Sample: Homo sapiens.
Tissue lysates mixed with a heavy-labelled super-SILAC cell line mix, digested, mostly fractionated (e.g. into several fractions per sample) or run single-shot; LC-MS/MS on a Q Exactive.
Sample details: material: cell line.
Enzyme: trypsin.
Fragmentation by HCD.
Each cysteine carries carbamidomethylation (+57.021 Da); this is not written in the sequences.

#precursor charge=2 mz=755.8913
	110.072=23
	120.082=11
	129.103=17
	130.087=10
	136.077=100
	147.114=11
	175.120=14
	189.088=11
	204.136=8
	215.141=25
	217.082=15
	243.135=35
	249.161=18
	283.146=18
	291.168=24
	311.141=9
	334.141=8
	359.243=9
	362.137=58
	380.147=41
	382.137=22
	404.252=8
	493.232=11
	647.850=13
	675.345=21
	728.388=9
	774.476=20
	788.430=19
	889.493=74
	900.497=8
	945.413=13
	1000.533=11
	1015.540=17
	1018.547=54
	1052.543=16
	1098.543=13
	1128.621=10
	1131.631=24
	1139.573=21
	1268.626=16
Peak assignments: 147.114 y1, 204.136 y2, 291.168 y3, 404.252 y4, 774.476 y7, 1018.547 y9, 1131.631 y10, 647.850 y11^2, 217.082 b2, 380.147 b3, 493.232 b4, 129.103 y1-18, 130.087 y1-17, 1000.533 y9-18, 362.137 b3-18, 189.088 a2, 215.141 internal-IE-28, 243.135 internal-IE, 136.077 imm Y
Putative peptide: DTYIEN[+0.9840]EKLISGK, 0.99
Intensity explained: 58%
Backbone bonds with an ion: 8 of 12
Protein match: Dolichyl-diphosphooligosaccharide--protein glycosyltransferase subunit 1 (RPN1, P04843)
Order taken from the database: D1-T2, E5-N6, E7-L9